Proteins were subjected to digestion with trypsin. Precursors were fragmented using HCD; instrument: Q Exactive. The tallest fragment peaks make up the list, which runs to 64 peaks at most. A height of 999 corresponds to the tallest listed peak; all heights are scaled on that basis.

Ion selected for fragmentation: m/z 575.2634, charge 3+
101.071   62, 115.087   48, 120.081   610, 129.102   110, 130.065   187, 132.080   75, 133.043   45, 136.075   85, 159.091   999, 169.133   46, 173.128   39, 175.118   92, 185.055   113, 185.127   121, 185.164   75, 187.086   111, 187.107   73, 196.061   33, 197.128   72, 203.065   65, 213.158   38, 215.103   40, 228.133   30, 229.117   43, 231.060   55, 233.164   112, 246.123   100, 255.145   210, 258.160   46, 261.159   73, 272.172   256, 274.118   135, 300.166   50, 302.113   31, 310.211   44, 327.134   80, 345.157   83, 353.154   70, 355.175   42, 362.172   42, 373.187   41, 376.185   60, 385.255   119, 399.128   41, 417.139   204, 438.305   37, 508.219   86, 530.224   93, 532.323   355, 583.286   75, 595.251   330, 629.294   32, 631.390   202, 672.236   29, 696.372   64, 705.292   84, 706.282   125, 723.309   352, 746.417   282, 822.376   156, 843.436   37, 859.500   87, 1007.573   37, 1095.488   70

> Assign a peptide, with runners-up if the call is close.
DDWLVSWVQSYC(cam)R(+10)
Confidence in the match: 99%
Other candidates: none

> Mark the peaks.
- Imm-Q, 101.07
- Imm-C(cam), 133.04
- Imm-Y, 136.08
- Imm-W, 159.09
- y1, 185.13
- a2, 203.07
- b2, 231.06
- y2, 345.16
- y5-H2O 2+, 353.15
- internal-VSW-H2O, 355.18
- internal-VSW, 373.19
- b3-H2O, 399.13
- b3, 417.14
- y3, 508.22
- b4, 530.22
- y4, 595.25
- b5, 629.29
- y5-NH3, 706.28
- y5, 723.31
- y6, 822.38
- y8, 1095.49

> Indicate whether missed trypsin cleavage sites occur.
Count: 0.